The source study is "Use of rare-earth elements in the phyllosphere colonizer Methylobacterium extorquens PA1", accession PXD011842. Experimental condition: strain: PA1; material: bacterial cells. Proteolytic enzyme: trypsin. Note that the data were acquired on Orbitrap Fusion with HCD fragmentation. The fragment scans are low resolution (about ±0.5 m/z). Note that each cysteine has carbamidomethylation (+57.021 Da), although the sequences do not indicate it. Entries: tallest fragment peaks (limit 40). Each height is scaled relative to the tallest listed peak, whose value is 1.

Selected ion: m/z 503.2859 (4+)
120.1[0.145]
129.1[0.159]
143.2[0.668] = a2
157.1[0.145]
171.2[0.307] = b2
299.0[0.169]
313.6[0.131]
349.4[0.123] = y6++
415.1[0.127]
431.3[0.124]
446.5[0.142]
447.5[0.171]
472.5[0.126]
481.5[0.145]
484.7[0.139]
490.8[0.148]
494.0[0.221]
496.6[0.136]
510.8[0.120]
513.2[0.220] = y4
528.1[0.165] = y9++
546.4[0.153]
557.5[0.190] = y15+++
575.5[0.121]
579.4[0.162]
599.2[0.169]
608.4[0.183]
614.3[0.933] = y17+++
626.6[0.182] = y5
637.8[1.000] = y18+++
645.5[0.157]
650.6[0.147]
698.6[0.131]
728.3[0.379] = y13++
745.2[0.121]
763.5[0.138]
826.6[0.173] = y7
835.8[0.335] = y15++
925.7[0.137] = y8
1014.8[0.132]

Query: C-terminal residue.
P (proline).

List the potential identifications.
VAGLSKAEEAEVEALLKRP
ID confidence: 99%
Other possibilities: none

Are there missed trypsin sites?
2, located after K6 and K17.